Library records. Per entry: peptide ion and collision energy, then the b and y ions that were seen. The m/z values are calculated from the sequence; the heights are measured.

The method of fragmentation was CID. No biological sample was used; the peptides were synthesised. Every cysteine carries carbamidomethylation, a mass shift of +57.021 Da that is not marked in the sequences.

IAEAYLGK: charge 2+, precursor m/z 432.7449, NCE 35
147.113,20 y1
185.128,350 b2
204.134,40 y2
314.171,60 b3
317.218,30 y3
376.203,20 y7(2+)
385.208,50 b4
480.282,90 y4
548.271,20 b5
551.319,190 y5
661.356,20 b6
680.361,1000 y6
718.377,20 b7
751.398,290 y7

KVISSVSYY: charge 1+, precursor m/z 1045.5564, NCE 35
341.255,30 b3
428.287,40 b4
432.177,10 y3
515.319,60 b5
614.387,440 b6
701.419,220 b7
705.309,20 y6
818.393,60 y7
864.483,1000 b8

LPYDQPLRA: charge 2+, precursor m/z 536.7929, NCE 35
211.144,30 b2
228.650,20 y4(2+)
246.156,20 y2
374.207,20 b3
431.725,50 y7(2+)
456.293,200 y4
480.251,1000 y8(2+)
489.234,90 b4
492.269,140 b8(2+)
584.352,150 y5
617.293,60 b5
699.378,160 y6
827.430,10 b7
862.442,200 y7
959.495,50 y8

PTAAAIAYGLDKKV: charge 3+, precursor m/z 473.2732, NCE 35
187.642,100 y3(2+)
199.108,100 b2
246.181,100 y2
270.145,25 b3
330.208,100 y6(2+)
341.182,50 b4
374.276,325 y3
412.219,525 b5
447.258,200 y8(2+)
489.303,200 y4
503.800,50 y9(2+)
525.303,250 b6
539.319,125 y10(2+)
574.837,350 y11(2+)
586.819,25 b12(2+)
596.340,300 b7
602.387,200 y5
610.356,750 y12(2+)
650.867,425 b13(2+)
659.409,575 y6
660.880,1000 y13(2+)
759.404,75 b8
816.425,75 b9
822.472,125 y7
893.509,75 y8
1044.536,75 b11

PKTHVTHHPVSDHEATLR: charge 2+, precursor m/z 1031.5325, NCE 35
389.251,10 y3
460.288,90 y4
563.330,60 b5
589.330,10 y5
664.378,60 b6
699.847,20 y12(2+)
726.389,950 y6
750.371,10 y13(2+)
799.905,30 y14(2+)
801.437,250 b7
837.411,20 b15(2+)
841.416,50 y7
868.435,160 y15(2+)
918.959,200 y16(2+)
928.448,110 y8
938.495,610 b8
944.477,40 b17(2+)
983.006,60 y17(2+)
1124.569,1000 y10
1134.617,90 b10
1261.628,410 y11
1336.676,600 b12
1398.687,200 y12
1473.735,20 b13
1499.735,290 y13
1598.803,40 y14
1602.777,60 b14
1735.862,10 y15
1887.946,20 b17

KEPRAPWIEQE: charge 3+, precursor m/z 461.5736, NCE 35
148.060,110 y1
258.145,80 b2
276.119,60 y2
405.162,30 y3
433.238,90 b7(2+)
489.780,550 b8(2+)
514.762,50 y8(2+)
518.246,30 y4
554.301,570 b9(2+)
563.288,40 y9(2+)
582.336,40 b5
618.330,1000 b10(2+)
627.809,20 y10(2+)

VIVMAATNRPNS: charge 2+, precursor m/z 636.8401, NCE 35
213.160,120 b2
312.228,190 b3
317.146,450 y3
415.709,140 y8(2+)
443.269,110 b4
473.247,190 y4
478.771,60 b9(2+)
481.230,70 y9(2+)
514.306,320 b5
527.297,110 b10(2+)
530.764,450 y10(2+)
584.319,440 b11(2+)
585.343,470 b6
587.290,450 y5
686.391,160 b7
688.337,530 y6
759.374,530 y7
800.433,80 b8
830.411,350 y8
956.535,1000 b9
961.452,310 y9
1053.587,20 b10
1060.520,240 y10

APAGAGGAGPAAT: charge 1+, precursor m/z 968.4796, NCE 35
416.214,40 y5
425.214,20 b6
482.236,60 b7
487.251,20 y6
544.273,50 y7
553.273,180 b8
601.294,80 y8
610.294,140 b9
672.331,30 y9
707.347,140 b10
729.353,30 y10
778.384,260 b11
849.421,1000 b12
897.442,20 y12

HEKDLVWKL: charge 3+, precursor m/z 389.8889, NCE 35
132.102,127 y1
255.619,413 b4(2+)
260.197,111 y2
267.109,175 b2
273.176,111 y4(2+)
312.161,508 b5(2+)
329.718,95 y5(2+)
361.695,476 b6(2+)
395.204,63 b3
446.276,1000 y3
451.279,48 y7(2+)
454.735,127 b7(2+)
510.231,254 b4
515.800,143 y8(2+)
518.782,492 b8(2+)
545.345,444 y4
623.315,79 b5
658.429,111 y5
722.383,111 b6
908.462,111 b7

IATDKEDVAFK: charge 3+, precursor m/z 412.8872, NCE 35
185.128,110 b2
365.218,40 y3
401.203,60 b4
418.729,30 y7(2+)
464.287,30 y4
476.243,30 y8(2+)
526.767,1000 y9(2+)
562.285,600 y10(2+)
579.314,10 y5

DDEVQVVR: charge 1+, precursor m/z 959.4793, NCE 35
360.104,30 b3
459.172,40 b4
501.314,10 y4
587.231,30 b5
600.383,300 y5
686.299,50 b6
729.425,1000 y6
785.368,30 b7
844.452,760 y7

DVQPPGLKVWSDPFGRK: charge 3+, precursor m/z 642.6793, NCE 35
215.103,30 b2
303.214,50 y2
343.161,30 b3
496.751,20 y8(2+)
507.304,20 y4
604.357,100 y5
610.333,30 y10(2+)
695.385,20 y12(2+)
719.383,20 y6
743.912,70 y13(2+)
783.901,50 b14(2+)
792.438,1000 y14(2+)
806.416,30 y7
835.467,10 b8
856.468,80 y15(2+)
890.462,20 b16(2+)

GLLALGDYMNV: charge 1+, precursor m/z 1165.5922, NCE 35
355.234,30 b4
468.318,70 b5
525.340,70 b6
526.233,30 y4
640.366,170 b7
641.260,30 y5
698.281,190 y6
803.430,840 b8
811.365,450 y7
882.403,430 y8
934.470,1000 b9
995.487,270 y9
1048.513,630 b10
1108.571,20 y10

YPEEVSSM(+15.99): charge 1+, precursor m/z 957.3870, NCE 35
340.117,50 y3
390.166,50 b3
439.186,40 y4
519.209,230 b4
568.228,50 y5
618.277,1000 b5
697.271,30 y6
705.309,280 b6
792.341,230 b7
794.324,170 y7